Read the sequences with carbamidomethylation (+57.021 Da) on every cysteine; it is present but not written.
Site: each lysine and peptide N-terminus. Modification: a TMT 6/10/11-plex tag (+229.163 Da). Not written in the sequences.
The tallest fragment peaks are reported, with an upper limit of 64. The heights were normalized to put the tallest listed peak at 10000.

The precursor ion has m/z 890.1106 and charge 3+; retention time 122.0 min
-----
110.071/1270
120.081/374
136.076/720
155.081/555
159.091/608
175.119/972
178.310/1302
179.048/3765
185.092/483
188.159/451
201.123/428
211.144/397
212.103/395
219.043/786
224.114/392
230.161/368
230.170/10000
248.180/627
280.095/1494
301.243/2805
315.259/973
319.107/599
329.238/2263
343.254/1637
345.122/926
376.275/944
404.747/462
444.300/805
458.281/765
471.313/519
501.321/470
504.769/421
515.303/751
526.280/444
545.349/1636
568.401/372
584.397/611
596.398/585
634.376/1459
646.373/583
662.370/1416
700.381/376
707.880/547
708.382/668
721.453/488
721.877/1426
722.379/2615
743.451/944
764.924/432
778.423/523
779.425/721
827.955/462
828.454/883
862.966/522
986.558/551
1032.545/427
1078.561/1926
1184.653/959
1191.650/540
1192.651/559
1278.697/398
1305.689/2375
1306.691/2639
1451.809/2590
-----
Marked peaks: y1 (179.048) | y2 (280.095) | b1 (343.254) | b2 (444.300) | b3 (545.349) | b5 (743.451) | b8 (1078.561) | b9 (1191.650) | b10 (1305.689) | b11++ (721.877) | b12++ (778.423) | b13++ (827.955) | a1 (315.259) | Imm-H (110.071) | Imm-Y (136.076) | cleaved tag (230.170) | b13++ iso1 (828.454) | b9 iso1 (1192.651) | b10 iso1 (1306.691)
Top candidate: LTTPTYGDLNHLVSATMSGVTTC
How sure: 99%
Elemental formula: C111[13C]4H187N28[15N]O39S2
Calculated mass: 2667.3087 Da
Precursor error: +0.5 ppm
Matched intensity: 49%
Bond coverage: 12 of 22
Peptide ends: one end was not made by the enzyme

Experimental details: The origin of the sample is Mus musculus. Jejunal tissue lysed by bead-beating, trypsin digested, TMT 6-plex labelled, C18 nanoLC 120 min gradient, Orbitrap Fusion Lumos with MS2 and MS3 (SPS) acquisition. Conditions of this sample: material: jejunal tissue. The proteins had been digested by trypsin. Note that the data were acquired on Orbitrap Fusion Lumos with HCD fragmentation.